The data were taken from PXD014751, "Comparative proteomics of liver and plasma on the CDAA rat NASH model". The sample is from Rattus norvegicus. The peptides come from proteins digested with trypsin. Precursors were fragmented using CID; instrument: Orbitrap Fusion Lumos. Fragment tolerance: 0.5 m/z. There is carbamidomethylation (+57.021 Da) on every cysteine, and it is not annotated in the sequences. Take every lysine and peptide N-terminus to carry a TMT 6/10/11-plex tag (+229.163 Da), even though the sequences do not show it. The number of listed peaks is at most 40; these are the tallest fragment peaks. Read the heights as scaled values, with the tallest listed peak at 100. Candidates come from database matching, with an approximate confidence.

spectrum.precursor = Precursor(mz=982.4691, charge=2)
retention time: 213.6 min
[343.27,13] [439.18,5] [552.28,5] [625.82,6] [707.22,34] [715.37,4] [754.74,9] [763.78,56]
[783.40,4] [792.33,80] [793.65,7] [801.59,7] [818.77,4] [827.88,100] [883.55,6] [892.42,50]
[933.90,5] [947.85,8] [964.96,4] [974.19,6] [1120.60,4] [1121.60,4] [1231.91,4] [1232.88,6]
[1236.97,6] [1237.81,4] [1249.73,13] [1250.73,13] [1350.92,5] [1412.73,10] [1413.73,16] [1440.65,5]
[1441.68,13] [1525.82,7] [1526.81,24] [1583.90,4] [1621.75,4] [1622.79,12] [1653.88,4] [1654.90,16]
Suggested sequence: LPEGTTYEEYLGAEY - 90%
PTMs: only the fixed ones
Elemental formula: C87[13C]4H131N16[15N]O31
Matched intensity: 15%
Peptide ends: one end was not made by the enzyme
Residues whose order the peaks leave open: P2-E8, G12-A13, E14-Y15
Marked peaks:
  439.18 y4
  552.28 y5
  715.37 y6
  1621.75 y14
  343.27 b1
  1120.60 b8
  1249.73 b9
  1412.73 b10
  1525.82 b11
  1653.88 b13
  1121.60 b8 isotope
  1250.73 b9 isotope